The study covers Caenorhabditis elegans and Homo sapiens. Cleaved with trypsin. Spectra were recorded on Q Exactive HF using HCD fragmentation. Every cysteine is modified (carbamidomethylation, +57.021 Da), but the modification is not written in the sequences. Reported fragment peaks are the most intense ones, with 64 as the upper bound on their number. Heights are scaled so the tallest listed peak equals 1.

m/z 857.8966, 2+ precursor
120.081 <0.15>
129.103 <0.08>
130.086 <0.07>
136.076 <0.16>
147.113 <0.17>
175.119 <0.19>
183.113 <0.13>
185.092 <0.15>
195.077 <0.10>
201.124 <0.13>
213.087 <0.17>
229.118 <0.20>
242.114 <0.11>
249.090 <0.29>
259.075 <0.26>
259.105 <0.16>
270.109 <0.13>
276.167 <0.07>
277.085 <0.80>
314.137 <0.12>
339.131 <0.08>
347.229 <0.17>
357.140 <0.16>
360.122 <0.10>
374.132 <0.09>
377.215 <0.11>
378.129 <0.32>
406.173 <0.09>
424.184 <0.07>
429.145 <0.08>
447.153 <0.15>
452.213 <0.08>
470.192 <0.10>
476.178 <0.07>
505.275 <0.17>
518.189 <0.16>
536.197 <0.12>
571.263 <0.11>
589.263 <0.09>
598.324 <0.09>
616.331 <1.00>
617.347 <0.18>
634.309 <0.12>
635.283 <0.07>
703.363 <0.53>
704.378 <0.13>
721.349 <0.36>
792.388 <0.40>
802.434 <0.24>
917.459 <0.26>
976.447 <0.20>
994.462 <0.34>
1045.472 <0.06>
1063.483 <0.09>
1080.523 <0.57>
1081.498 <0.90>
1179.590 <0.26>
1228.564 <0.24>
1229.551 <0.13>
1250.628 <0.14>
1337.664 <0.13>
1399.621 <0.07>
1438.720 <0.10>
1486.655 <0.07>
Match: M(ox)ETSAVYDVSPGDSIK
Certainty: confident, 99%
Mods: oxidation on M1; Calculated monoisotopic mass: 1713.7767 Da; Explained intensity: 55%; Backbone bonds with an ion: 11 of 15; From protein: CUB-like domain-containing protein (dct-17, O02360); Residues: 72-87; Species: Caenorhabditis elegans; Measured neutral mass: 1713.779 Da
Ions assigned:
* 147.113 = y1
* 347.229 = y3
* 616.331 = y6
* 703.363 = y7
* 802.434 = y8
* 917.459 = y9
* 1080.523 = y10
* 1179.590 = y11
* 1250.628 = y12
* 1337.664 = y13
* 1438.720 = y14
* 277.085 = b2
* 536.197 = b5
* 129.103 = y1-H2O
* 130.086 = y1-NH3
* 598.324 = y6-H2O
* 213.087 = b2-CH4SO
* 259.075 = b2-H2O
* 314.137 = b3-CH4SO
* 360.122 = b3-H2O
* 447.153 = b4-H2O
* 518.189 = b5-H2O
* 249.090 = a2
* 183.113 = internal-SI-H2O
* 185.092 = internal-SP
* 201.124 = internal-SI
* 242.114 = internal-SPG
* 270.109 = internal-PGD
* 357.140 = internal-SPGD
* 136.076 = immonium Y